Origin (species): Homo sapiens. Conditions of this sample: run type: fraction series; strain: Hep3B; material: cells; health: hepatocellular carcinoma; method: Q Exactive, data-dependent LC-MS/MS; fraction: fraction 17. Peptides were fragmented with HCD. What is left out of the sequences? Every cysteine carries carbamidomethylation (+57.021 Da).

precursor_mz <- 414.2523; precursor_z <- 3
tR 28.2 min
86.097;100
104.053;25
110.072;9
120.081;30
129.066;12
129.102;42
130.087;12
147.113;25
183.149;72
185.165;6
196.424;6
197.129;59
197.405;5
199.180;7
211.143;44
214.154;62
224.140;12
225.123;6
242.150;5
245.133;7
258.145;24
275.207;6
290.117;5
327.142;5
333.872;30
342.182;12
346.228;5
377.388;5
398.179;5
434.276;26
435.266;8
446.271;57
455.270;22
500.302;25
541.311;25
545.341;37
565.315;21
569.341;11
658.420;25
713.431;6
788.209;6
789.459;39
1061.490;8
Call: QIPIMLVGNKK
Match probability: 99%
Mods: none
Monoisotopic mass: 1239.7373 Da
Precursor error: -1.8 ppm
Source protein: GTP-binding protein Rheb (RHEB, Q15382)
Stretches of unproven order: Q1-I2, P3-I4, G8-N9
Peak assignments:
86.097: imm(L/I)
183.149: IP-CO internal
214.154: a2
446.271: y4
211.143: IP internal
129.102: y1-H2O
789.459: y7
545.341: y5
333.872: y9³⁺
434.276: b4-H2O
147.113: y1
500.302: y9²⁺
104.053: imm(M)
658.420: y6
455.270: IPIM internal
565.315: b5-H2O
342.182: PIM internal
130.087: y1-NH3
224.140: b2-H2O
435.266: b4-NH3
245.133: IM internal
275.207: y2
225.123: b2-NH3
242.150: b2